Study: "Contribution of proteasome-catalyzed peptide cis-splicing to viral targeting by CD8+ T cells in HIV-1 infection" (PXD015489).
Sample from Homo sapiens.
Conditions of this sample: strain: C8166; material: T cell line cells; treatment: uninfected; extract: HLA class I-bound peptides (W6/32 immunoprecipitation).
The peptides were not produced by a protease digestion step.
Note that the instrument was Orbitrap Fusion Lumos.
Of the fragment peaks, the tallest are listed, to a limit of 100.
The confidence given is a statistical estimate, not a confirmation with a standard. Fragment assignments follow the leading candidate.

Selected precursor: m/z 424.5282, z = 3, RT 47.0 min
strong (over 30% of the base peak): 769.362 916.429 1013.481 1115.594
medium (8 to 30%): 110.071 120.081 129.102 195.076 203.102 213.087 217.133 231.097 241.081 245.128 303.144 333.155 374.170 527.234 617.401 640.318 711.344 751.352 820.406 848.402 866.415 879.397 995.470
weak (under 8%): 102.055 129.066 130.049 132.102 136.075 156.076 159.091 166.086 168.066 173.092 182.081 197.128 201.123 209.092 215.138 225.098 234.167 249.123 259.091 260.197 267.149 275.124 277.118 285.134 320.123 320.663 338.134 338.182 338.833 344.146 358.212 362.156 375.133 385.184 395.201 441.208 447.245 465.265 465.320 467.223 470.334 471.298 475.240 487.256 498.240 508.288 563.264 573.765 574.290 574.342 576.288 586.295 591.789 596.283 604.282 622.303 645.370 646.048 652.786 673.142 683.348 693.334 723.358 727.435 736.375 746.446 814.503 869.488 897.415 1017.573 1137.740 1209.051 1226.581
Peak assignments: 166.086 y1 +F, 303.144 y2 +H, 527.234 y4 +SH, 640.318 y5 +L, 320.663 y5²⁺, 769.362 y6 +E, 385.184 y6²⁺, 916.429 y7 +F, 1013.481 y8 +P, 259.091 b2 +EE, 285.134 y2-H2O, 622.303 y5-H2O, 751.352 y6-H2O, 995.470 y8-H2O, 498.240 y8-H2O²⁺, 241.081 b2-H2O, 338.134 b3-H2O, 102.055 a1, 231.097 a2, 201.123 internal LS, 217.133 internal PF-CO, 225.098 internal SH, 245.128 internal PF, 249.123 internal FE-CO, 275.124 internal HH, 277.118 internal FE, 338.182 internal LSH, 344.146 internal SHH-H2O, 362.156 internal SHH, 374.170 internal EPF, 467.223 internal ELSH, 475.240 internal LSHH, 487.256 internal PFEL, 574.290 internal PFELS, 711.344 internal PFELSH, 110.071 immonium H, 120.081 immonium F
Proposed peptide: EEPFELSHHF
Probability: 0.99
Next best: none
Elemental formula: C59H78N14O18 | Calculated mass: 1270.5619 Da | Share of listed intensity explained: 62% | Bonds covered: 7 of 9 | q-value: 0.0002 | Taxon: Homo sapiens | Observed mass: 1270.563 Da | Order not fixed by the main ion series: S7-H8